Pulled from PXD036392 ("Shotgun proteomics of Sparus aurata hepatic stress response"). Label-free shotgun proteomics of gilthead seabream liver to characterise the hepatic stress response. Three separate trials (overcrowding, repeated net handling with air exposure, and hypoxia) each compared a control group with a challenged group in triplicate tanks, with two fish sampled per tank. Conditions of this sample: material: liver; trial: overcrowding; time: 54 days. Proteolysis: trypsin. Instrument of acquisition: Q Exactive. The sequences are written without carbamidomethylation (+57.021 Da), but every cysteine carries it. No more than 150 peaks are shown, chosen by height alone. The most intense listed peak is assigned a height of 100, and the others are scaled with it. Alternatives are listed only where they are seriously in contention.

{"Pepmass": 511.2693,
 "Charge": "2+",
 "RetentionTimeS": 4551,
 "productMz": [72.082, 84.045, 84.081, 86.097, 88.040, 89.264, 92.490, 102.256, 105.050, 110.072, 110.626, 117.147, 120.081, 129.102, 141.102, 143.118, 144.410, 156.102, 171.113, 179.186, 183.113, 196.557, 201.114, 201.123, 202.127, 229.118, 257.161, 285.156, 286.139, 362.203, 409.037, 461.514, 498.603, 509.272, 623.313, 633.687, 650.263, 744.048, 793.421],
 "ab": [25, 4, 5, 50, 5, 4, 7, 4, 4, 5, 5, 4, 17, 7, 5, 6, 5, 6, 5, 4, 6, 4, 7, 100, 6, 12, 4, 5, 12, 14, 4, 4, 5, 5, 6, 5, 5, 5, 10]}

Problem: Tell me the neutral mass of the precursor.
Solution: Neutral mass = 2 × (m/z − 1.00728) = 1020.524 Da.

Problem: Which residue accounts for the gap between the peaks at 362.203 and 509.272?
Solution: The observed gap, 147.069, agrees with the residue mass of phenylalanine (F), 147.068.

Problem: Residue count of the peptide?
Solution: It has 9 residues.

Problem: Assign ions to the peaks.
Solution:
y3+ 362.203
y4+ 509.272
y5+ 623.313
y7+ 793.421
b2+ 229.118
b3+ 286.139
y1-H2O+ 129.102
y2-H2O+ 257.161
a1+ 88.040
a2+ 201.123
internal LG-CO 143.118
internal LG 171.113
internal GLN 285.156
immonium Q-NH3 84.045
immonium K-NH3 84.081
immonium L/I 86.097
immonium F 120.081
a2+ iso1 202.127

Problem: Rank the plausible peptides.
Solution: DLGLNFSQK - confident

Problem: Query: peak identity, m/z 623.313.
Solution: Identity of m/z 623.313: y5+ - the last 5 residues (NFSQK), charge 1+.